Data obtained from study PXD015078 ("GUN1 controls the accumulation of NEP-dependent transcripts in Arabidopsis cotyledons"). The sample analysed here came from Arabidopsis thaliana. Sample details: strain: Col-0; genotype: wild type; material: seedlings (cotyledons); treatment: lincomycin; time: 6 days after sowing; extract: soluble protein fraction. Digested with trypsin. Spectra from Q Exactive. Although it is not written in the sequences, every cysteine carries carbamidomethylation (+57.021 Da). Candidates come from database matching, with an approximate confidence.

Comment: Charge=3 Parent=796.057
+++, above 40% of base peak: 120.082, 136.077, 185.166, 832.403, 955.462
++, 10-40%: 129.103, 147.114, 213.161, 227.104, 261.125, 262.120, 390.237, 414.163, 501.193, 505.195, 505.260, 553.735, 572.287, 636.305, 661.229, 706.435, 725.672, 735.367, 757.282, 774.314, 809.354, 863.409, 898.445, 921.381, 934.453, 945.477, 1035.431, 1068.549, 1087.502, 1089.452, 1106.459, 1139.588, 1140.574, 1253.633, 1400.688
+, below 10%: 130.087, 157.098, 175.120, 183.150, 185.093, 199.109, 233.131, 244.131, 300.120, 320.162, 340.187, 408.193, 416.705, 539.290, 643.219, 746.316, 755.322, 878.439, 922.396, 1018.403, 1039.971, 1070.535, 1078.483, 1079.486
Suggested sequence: VIPSDNSCLFNAIGYVMDKDK
ID confidence: almost certain
Modified residues: only the fixed ones; Chemical formula: C104H164N26O34S2; Cleavages seen: 12 of 20; Taxon: Arabidopsis thaliana; Precursor neutral mass: 2385.149 Da; Residues whose order the peaks leave open: V1-I2, P3-L9, K19-D20
Labelled peaks: imm(F) (120.082), y1-18 (129.103), y1-17 (130.087), imm(Y) (136.077), y1 (147.114), int PS-28 (157.098), int PS (185.093), a2 (185.166), b2 (213.161), y2-18 (244.131), int FN (262.120), int PSD (300.120), int GYV (320.162), y3 (390.237), int PSDN (414.163), int PSDNS (501.193), y4 (505.260), y5 (636.305), int PSDNSC (661.229), y6 (735.367), y7 (898.445), y8 (955.462), y9 (1068.549), y19-18^2+ (1078.483), y19^2+ (1087.502), y10 (1139.588), y11 (1253.633), y12 (1400.688)